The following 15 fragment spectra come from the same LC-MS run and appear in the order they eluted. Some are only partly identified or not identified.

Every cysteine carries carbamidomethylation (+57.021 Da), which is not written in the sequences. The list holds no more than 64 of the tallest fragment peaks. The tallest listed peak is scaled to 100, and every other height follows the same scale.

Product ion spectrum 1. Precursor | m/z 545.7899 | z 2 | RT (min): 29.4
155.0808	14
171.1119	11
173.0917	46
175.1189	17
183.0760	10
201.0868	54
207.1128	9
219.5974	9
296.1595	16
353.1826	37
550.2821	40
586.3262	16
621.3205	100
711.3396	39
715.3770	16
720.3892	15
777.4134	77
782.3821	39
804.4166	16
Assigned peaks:
y7 621.3205
y9 777.4134
b2 201.0868
a2 173.0917
y6 550.2821
b4-H2O 353.1826
b3-H2O 296.1595
y8 720.3892
int. IG 171.1119
b2-H2O 183.0760
Rank 1: EAIGVASSGATK
Match probability: 0.90
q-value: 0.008

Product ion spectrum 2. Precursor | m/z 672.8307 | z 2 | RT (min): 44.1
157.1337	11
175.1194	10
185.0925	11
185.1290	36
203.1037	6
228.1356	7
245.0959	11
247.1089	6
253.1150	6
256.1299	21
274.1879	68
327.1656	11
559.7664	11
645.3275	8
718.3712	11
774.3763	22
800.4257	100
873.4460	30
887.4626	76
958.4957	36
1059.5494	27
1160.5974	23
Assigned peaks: no ion series assigned
Rank 1: none found

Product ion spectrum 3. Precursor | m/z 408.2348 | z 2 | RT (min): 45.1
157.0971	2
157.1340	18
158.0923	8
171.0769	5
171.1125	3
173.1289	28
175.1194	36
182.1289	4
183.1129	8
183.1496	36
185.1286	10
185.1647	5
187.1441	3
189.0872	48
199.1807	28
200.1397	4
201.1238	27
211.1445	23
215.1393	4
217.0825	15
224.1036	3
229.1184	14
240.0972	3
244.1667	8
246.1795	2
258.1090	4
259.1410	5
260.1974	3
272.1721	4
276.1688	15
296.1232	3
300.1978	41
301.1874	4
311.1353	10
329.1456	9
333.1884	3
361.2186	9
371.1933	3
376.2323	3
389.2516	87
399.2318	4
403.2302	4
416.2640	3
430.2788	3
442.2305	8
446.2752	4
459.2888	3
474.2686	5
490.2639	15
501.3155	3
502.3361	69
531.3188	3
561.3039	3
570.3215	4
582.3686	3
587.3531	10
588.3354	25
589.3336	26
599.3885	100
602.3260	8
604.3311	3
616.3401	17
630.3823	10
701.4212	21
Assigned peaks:
y5 599.3885
y3 389.2516
y4 502.3361
a2 189.0872
y5(2+) 300.1978
y1 175.1194
int. PL-CO 183.1496
int. PL 211.1445
y2 276.1688
b2 217.0825
y1-NH3 158.0923
y2-NH3 259.1410
int. LT 215.1393
precursor-H2O(2+) 399.2318
int. LT-CO 187.1441
b3-H2O 296.1232
Rank 1: DTPLLTR
Match probability: 0.80
Other contenders: another sequence or form (0.20)

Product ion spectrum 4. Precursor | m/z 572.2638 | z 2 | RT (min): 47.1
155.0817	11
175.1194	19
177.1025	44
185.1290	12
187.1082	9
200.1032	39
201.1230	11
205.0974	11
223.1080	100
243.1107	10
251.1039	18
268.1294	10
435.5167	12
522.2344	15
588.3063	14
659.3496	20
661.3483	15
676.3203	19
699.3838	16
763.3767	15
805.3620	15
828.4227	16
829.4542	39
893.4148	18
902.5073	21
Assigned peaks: no ion series assigned
Rank 1: unassigned

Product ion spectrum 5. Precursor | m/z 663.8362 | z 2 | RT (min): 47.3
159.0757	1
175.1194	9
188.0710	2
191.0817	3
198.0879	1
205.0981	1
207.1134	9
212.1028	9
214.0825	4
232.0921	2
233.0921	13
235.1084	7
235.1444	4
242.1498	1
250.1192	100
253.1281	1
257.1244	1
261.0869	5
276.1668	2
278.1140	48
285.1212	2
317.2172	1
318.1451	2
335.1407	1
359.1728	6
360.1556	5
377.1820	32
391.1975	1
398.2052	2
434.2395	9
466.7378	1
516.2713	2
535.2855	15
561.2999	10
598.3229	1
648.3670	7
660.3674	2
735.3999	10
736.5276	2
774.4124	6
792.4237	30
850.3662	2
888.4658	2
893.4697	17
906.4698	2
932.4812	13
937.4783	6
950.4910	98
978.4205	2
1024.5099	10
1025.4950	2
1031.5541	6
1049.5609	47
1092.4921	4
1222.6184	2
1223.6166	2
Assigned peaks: no ion series assigned
Rank 1: no reliable match

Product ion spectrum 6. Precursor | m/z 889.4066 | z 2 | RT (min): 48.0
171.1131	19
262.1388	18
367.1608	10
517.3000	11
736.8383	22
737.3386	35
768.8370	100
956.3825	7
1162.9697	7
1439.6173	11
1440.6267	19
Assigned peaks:
y16(2+) 768.8370
b8-H2O 737.3386
y16-CH4SO(2+) 736.8383
y15 13C 1440.6267
b2 171.1131
y2 262.1388
y5 517.3000
y15 1439.6173
int. PPGD 367.1608
Rank 1: VAAPPGDM[Oxidation]GGYGGDVGVDK
Match probability: 0.90
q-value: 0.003

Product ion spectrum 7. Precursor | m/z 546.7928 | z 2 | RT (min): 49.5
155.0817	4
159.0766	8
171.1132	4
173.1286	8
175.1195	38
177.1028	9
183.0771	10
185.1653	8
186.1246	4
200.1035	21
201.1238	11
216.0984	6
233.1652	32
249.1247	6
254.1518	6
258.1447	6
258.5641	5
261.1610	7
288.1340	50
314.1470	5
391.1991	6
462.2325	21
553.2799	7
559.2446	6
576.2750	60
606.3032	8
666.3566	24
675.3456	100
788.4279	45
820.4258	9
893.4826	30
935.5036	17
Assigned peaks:
y1 175.1195
y7 893.4826
y5 666.3566
b2 200.1035
b2-NH3 183.0771
y4 553.2799
b3 314.1470
Rank 1: AQNIITNYR
Match probability: 0.80
Other contenders: another sequence or form (0.20)

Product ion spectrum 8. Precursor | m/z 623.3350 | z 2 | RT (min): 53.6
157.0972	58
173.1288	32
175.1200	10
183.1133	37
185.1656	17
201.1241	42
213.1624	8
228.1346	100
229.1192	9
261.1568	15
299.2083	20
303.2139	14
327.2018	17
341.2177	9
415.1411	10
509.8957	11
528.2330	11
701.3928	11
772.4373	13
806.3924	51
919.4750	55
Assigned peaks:
b3 228.1346
b2 157.0972
y8 919.4750
y7 806.3924
int. SL 201.1241
int. SL-H2O 183.1133
int. SL-CO 173.1288
a4 299.2083
b4 327.2018
y2 261.1568
int. GAVI 341.2177
int. ID 229.1192
Rank 1: VGAVIDETSLNK
Match probability: 0.85
Other contenders: another sequence or form (0.15)
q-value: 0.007

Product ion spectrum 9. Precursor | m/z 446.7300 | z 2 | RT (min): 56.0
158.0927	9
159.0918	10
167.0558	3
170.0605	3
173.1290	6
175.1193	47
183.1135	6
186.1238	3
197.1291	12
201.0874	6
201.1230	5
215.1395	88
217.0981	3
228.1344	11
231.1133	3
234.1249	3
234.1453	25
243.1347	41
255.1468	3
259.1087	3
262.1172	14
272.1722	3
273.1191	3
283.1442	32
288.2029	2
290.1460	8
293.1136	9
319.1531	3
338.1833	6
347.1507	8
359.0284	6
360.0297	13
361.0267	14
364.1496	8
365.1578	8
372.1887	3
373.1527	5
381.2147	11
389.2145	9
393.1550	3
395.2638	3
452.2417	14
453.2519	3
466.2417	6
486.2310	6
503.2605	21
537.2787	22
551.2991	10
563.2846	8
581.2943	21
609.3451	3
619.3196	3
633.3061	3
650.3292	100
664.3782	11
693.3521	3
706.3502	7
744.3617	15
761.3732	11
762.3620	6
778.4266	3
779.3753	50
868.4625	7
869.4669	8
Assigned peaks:
y5 650.3292
a2 215.1395
y6 779.3753
y1 175.1193
b2 243.1347
y4 503.2605
int. FN 262.1172
y1-NH3 158.0927
y3 389.2145
y2 290.1460
b4-H2O 486.2310
y2-NH3 273.1191
int. FN-CO 234.1249
b3-H2O 372.1887
y5-NH3 633.3061
Rank 1: IEFNVDR
Match probability: 0.95
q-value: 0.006

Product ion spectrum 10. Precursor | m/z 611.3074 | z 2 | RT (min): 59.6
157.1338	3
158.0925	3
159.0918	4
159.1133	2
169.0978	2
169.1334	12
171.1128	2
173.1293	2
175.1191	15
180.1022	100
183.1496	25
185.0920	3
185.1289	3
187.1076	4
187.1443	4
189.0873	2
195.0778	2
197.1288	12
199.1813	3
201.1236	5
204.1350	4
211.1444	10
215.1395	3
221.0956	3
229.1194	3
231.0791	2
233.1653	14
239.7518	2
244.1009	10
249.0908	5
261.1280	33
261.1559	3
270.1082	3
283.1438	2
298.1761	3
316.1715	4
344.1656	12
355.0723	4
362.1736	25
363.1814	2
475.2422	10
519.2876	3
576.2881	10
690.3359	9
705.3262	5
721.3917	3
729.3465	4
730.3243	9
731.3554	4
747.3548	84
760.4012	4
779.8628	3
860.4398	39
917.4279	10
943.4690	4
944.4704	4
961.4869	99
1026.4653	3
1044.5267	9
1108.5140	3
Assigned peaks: no ion series assigned
Rank 1: unassigned

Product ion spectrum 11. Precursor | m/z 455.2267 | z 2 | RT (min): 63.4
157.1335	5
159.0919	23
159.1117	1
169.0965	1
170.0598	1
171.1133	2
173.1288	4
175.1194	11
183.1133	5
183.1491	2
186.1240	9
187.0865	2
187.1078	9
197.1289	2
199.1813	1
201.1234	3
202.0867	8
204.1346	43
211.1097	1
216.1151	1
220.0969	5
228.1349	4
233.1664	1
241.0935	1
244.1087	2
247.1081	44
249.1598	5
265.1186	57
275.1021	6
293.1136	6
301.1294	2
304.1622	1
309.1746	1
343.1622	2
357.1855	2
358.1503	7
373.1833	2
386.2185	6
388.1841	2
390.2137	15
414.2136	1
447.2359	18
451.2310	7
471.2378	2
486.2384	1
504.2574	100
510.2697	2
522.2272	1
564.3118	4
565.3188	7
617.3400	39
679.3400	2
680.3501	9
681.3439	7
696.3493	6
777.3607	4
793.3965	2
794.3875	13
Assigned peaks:
y5 504.2574
a2 265.1186
y2 204.1346
y6 617.3400
imm(W) 159.0919
y4 447.2359
y3 390.2137
y2-H2O 186.1240
y2-NH3 187.1078
int. GGWG 358.1503
b2-H2O 275.1021
b2 293.1136
int. LGG 228.1349
int. GW 244.1087
int. GGW 301.1294
int. LG 171.1133
b3-H2O 388.1841
y3-NH3 373.1833
int. LGGW 414.2136
y6(2+) 309.1746
int. GW-CO 216.1151
Rank 1: EYLGGWGK
Match probability: 0.90
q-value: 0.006

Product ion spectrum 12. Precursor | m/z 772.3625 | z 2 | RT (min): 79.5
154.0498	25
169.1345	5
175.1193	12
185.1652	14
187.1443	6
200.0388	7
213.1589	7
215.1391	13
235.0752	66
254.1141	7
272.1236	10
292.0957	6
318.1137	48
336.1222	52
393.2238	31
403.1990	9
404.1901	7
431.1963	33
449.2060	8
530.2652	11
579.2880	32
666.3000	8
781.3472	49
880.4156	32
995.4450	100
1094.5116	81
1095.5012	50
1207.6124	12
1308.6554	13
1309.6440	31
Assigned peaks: no ion series assigned
Rank 1: unidentified

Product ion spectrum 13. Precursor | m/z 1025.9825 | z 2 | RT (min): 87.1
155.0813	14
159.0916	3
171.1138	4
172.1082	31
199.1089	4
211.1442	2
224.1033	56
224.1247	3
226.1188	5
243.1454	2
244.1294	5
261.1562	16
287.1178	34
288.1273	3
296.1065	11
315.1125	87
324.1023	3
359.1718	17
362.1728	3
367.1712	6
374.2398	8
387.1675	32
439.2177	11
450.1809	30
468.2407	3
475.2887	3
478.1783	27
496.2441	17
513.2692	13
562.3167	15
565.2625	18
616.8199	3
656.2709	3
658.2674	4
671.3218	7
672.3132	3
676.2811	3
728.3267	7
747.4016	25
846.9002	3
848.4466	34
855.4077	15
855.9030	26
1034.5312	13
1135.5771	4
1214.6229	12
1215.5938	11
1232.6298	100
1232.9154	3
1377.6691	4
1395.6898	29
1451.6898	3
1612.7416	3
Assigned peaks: no ion series assigned
Rank 1: not identified

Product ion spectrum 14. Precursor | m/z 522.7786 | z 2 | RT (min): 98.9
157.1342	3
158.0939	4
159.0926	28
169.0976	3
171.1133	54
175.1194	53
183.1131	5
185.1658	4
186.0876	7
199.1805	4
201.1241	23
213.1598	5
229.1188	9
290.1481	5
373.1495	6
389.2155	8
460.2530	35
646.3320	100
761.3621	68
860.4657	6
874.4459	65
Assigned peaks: no ion series assigned
Rank 1: unidentified

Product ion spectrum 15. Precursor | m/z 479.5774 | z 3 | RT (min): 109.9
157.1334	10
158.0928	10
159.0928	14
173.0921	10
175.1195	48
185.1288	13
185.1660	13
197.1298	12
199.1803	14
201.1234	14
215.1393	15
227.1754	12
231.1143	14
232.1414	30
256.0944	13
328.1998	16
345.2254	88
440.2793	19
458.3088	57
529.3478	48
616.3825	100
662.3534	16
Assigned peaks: no ion series assigned
Rank 1: unidentified

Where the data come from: The peptides result from digestion with trypsin. For these measurements the instrument was Q Exactive.